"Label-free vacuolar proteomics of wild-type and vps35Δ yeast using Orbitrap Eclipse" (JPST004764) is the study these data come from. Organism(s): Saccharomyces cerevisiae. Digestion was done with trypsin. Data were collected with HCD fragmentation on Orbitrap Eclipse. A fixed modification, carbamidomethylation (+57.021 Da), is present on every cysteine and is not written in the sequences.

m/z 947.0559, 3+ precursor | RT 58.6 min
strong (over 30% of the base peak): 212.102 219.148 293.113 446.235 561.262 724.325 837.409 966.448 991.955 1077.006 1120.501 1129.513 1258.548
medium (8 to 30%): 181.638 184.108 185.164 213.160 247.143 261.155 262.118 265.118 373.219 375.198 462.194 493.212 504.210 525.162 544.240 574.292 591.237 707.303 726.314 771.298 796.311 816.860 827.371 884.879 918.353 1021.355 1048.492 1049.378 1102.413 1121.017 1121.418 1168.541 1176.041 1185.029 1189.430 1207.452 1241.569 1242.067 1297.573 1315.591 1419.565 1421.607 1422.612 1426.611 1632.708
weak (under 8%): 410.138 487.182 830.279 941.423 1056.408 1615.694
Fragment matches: y2 at 261.155, y3 at 375.198, y4 at 446.235, y5 at 561.262, y6 at 724.325, y7 at 837.409, y8 at 966.448, y9 at 1129.513, y10 at 1258.548, y11 at 1421.607, y13 at 1632.708, y13^2 at 816.860, b2 at 247.143, b4 at 493.212, b6 at 771.298, b8 at 1049.378, b10 at 1207.452, y5-NH3 at 544.240, y6-NH3 at 707.303, y13-NH3 at 1615.694, b9-CH4SO at 1056.408, b9-H2O at 1102.413, b10-H2O at 1189.430, a2 at 219.148, internal PN-CO at 184.108, internal PN at 212.102, internal YE-CO at 265.118, internal YE at 293.113, internal MDY at 410.138, internal SPNY at 462.194, internal PNYE at 504.210, internal MDYD at 525.162, internal PNYEYE at 796.311, y11+i at 1422.612
Putative peptide: VFMDYDMM[Oxidation]ASPNYEYEIYDANNK (confidence 0.55); or VFMDYDM[Oxidation]MASPNYEYEIYDANNK (confidence 0.40)
The peaks do not settle the modification site.
Protein match: Aminopeptidase Y (APE3, P37302); Position in protein: 382-404; Taxon: Saccharomyces cerevisiae; Precursor neutral mass: 2838.146 Da